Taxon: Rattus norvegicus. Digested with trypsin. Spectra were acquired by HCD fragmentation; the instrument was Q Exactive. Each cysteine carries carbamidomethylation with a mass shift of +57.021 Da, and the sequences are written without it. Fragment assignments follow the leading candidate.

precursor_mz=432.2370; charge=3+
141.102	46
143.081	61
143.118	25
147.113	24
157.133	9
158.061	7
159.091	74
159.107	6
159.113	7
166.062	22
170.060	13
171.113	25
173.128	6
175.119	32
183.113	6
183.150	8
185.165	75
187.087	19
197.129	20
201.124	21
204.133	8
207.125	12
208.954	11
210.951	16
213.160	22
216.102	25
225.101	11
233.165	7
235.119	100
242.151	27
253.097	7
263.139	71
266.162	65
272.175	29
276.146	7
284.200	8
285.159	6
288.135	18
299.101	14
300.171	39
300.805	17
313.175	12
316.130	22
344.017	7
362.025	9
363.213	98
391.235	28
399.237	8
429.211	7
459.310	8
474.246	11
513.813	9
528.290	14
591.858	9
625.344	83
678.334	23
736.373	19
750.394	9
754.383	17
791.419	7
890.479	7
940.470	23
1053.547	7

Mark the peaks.
263.139: y2 +PF | 391.235: y3 +K | 528.290: y4 +H | 625.344: y5 +P | 313.175: y5^2+ | 754.383: y6 +E | 940.470: y7 +W | 1053.547: y8 +L | 143.081: b2 +AA | 242.151: b3 +V | 736.373: y6-18 | 363.213: internal PHK | 399.237: internal VLW | 429.211: internal LWE | 159.091: immonium W

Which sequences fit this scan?
AAVLWEPHKPF 0.99

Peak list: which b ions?
b2 and b3.

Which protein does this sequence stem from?
Alcohol dehydrogenase 1 (Adh1, P06757), residues 12 to 22 (other genes whose proteins hold it: 2).

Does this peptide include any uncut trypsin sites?
No missed sites.